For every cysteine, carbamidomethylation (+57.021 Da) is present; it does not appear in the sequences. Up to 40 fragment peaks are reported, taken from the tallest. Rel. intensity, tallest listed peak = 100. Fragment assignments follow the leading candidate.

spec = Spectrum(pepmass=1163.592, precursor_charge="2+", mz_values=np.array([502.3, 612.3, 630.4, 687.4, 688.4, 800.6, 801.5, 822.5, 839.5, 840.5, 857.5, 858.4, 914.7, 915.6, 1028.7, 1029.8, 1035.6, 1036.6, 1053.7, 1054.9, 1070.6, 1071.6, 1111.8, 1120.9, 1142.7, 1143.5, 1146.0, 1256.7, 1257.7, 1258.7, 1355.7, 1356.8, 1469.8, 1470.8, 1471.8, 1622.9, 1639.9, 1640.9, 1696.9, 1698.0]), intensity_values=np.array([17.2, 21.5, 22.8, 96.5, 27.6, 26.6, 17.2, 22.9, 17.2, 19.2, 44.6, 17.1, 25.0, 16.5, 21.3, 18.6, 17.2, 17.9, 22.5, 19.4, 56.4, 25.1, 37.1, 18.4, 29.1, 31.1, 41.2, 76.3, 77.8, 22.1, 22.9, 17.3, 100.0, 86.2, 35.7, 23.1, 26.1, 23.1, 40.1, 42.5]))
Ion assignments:
1469.8  y13
687.4  y6
1470.8  y13 isotope
1256.7  y11
1070.6  b10
857.5  b8
1698.0  y15 isotope
1696.9  y15
1142.7  y10
688.4  y6 isotope
800.6  y7
1639.9  b15
1071.6  b10 isotope
914.7  y8
1622.9  b15-17
1640.9  b15 isotope
1355.7  y12
630.4  b6 or y5
1053.7  b10-17
612.3  b6-18
1028.7  y9
840.5  b8-17
1356.8  y12 isotope
502.3  y4
801.5  y7 isotope
839.5  b8-18
858.4  b8 isotope
915.6  y8 isotope
Sequence: SLN[+0.9840]SNININVNNNNIGQQQVK [tentative] or SLNSN[+0.9840]ININVNNNNIGQQQVK [speculative] or SLNSNIN[+0.9840]INVNNNNIGQQQVK [speculative]
Taxon: Saccharomyces cerevisiae; Observed mass: 2325.169 Da

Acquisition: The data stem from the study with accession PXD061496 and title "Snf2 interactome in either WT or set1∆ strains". Taxonomy: Saccharomyces cerevisiae. Sample details: material: Snf2-GFP affinity purification; extract: GFP nanobody pull-down, in-gel trypsin digest. enzyme=trypsin. MS instrument: Orbitrap Fusion. MS2 resolution: low (0.5 m/z tolerance).